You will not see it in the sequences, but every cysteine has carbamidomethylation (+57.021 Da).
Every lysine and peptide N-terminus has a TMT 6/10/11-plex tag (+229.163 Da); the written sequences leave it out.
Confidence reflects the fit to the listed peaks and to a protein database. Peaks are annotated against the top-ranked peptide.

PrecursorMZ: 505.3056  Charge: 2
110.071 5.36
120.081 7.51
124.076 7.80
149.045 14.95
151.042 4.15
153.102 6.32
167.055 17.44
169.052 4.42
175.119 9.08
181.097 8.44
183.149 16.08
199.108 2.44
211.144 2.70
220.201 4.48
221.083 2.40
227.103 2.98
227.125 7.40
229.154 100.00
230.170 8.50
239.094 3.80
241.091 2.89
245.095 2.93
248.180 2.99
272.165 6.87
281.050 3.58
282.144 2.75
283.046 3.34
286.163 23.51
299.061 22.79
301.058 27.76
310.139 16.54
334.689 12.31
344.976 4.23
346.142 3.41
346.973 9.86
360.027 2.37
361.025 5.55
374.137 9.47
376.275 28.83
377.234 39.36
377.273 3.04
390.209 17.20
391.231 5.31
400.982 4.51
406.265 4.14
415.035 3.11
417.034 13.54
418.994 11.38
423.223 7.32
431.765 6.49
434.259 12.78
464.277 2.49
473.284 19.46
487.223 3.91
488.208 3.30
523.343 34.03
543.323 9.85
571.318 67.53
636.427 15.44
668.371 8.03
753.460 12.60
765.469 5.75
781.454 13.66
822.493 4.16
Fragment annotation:
imm H: 110.071
imm F: 120.081
y2-H2O: 211.144
y2: 229.154
whole tag: 230.170
b4²⁺: 334.689
b5²⁺: 391.231
a2: 406.265
b2: 434.259
a3: 543.323
b3: 571.318
b4: 668.371
a5: 753.460
b5: 781.454
Candidates, best first: {"GFHPLPL": 0.75, "something else": 0.25}

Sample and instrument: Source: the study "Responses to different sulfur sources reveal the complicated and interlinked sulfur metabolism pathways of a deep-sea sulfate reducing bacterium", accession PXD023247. The sample comes from Oceanidesulfovibrio marinus. A sulfate-reducing bacterium isolated from deep-sea cold seep sediment was grown in sulfate-reducing medium with different added sulfur sources (sulfate, thiosulfate, sulfite, sulfide) or incubated in situ at a cold seep versus the laboratory, and its proteome was compared by TMT-labelled quantitative proteomics. The runs are high-pH reverse-phase fractions of a pooled TMT-labelled peptide mixture. Experimental condition: run type: fraction series; strain: CS1; material: cells. Proteins were proteolysed with trypsin. Data were collected with HCD fragmentation on Q Exactive Plus.